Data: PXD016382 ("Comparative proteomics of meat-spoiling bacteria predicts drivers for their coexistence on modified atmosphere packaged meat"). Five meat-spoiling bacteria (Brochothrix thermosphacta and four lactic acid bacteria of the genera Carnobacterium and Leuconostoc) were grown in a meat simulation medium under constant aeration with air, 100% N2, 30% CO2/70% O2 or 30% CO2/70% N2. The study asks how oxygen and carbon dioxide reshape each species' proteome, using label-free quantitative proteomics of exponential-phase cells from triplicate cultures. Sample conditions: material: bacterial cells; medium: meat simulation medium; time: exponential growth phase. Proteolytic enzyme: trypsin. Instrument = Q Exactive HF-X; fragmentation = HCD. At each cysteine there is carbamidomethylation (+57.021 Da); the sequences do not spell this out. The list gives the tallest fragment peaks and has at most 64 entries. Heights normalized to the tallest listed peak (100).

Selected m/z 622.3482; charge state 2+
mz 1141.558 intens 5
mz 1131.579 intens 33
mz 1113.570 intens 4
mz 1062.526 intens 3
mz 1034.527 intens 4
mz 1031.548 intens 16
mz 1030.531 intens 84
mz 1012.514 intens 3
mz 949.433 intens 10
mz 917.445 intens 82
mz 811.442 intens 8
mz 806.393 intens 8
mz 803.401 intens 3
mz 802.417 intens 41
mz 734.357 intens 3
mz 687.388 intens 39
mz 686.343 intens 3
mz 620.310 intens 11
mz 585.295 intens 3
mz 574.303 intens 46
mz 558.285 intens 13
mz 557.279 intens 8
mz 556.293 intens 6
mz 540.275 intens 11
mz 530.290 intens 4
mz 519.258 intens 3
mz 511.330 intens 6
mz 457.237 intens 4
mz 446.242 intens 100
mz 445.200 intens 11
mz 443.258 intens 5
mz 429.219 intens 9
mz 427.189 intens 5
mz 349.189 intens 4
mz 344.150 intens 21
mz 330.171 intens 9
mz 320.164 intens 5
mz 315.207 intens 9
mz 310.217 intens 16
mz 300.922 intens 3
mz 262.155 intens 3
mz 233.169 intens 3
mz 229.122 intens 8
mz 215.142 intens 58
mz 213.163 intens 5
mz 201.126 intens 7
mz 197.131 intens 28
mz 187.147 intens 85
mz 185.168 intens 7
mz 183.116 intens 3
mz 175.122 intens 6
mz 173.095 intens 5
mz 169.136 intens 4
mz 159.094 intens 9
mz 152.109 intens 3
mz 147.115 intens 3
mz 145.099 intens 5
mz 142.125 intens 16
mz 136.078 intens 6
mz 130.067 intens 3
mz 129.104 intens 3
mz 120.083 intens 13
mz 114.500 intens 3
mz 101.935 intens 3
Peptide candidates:
1. TAFLGQDPVPAK | tentative
Labelled peaks: 120.083 is immonium F; 315.207 is y3; 811.442 is y8; 201.126 is y2-NH3; 511.330 is y5; 320.164 is b3; 173.095 is b2; 145.099 is a2; 147.115 is y1; 129.104 is y1-H2O